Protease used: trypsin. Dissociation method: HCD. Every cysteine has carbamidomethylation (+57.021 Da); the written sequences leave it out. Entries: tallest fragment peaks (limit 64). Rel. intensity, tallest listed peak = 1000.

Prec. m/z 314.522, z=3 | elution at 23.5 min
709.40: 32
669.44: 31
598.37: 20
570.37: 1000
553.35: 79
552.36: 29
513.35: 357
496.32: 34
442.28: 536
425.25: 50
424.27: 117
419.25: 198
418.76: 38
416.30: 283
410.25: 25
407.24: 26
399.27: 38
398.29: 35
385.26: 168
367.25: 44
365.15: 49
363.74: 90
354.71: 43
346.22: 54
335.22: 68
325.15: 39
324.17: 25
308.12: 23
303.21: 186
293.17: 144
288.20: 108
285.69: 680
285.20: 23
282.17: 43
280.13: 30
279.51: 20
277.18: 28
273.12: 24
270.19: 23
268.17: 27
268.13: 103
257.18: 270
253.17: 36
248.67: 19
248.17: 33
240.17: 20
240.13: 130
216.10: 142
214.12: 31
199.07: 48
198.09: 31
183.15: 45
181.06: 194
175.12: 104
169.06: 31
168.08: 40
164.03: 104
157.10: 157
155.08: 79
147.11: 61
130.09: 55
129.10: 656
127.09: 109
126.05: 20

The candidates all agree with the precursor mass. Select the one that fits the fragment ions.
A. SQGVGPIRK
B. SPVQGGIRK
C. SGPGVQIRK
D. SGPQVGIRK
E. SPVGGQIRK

A. Matched ions (b and y): 12 for A, 3 for B, 3 for C, 3 for D and 3 for E.

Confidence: 99%
Peak labels: {"y5": 570.37, "y5^2+": 285.69, "y1-18": 129.10, "y4": 513.35, "y3": 416.30, "y4^2+": 257.18, "y8-17^2+": 419.25, "y2": 303.21, "int(GV)": 157.10, "b2": 216.10, "int(GPIR)": 424.27, "int(GP-28)": 127.09, "y7^2+": 363.74, "y5-17": 553.35, "int(GP)": 155.08, "y6^2+": 335.22, "y1": 147.11, "y1-17": 130.09, "b2-17": 199.07, "int(PIR)": 367.25, "y3-17": 399.27, "y3-18": 398.29, "y4-17": 496.32, "b2-18": 198.09, "int(GVG)": 214.12, "y6": 669.44, "y5-17^2+": 277.18, "int(GPI)": 268.17, "b3": 273.12, "y2-18": 285.20, "int(IR)": 270.19, "y4-17^2+": 248.67}